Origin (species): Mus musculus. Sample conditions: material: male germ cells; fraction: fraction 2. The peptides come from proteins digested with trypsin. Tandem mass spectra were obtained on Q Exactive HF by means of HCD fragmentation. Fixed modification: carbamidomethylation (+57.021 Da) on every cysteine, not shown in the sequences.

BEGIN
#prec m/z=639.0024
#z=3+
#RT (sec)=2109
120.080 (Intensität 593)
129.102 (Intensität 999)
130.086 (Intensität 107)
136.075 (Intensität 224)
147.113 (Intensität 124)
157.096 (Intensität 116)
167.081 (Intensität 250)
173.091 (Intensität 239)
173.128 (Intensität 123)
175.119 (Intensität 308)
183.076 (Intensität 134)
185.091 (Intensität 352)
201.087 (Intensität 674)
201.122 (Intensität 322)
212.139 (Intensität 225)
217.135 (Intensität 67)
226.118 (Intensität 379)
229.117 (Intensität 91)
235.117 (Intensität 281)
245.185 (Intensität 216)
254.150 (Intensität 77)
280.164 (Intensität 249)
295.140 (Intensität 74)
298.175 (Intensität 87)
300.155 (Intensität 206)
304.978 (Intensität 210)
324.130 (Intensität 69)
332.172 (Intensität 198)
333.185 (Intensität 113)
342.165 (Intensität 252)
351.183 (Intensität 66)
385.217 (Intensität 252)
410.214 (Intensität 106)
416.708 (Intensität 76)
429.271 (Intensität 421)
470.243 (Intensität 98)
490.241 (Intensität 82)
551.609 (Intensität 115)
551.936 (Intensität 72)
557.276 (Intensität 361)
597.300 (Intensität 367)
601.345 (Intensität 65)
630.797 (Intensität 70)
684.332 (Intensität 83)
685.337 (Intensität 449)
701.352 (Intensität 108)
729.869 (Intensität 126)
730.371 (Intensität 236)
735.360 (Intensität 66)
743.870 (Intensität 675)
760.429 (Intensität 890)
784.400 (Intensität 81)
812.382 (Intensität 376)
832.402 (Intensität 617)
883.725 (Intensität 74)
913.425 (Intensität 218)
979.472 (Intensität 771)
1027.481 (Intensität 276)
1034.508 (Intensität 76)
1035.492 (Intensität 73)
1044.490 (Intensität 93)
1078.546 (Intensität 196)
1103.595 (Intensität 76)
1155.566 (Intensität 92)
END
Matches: {"VERPDSQTNKPPHPSLL": "99%"}
Elemental formula: C83H135N25O27
Theoretical neutral mass: 1913.9959 Da
Species: Mus musculus
Annotated peaks: y2 = 245.185 | y4 = 429.271 | y7 = 760.429 | y10 = 1103.595 | b2 = 229.117 | b3 = 385.217 | b5 = 597.300 | b6 = 684.332 | b7 = 812.382 | b8 = 913.425 | b9 = 1027.481 | b10 = 1155.566 | b13++ = 743.870 | b13-NH3++ = 735.360 | a2 = 201.122 | int PSL-H2O = 280.164 | int PSL = 298.175 | int PPH = 332.172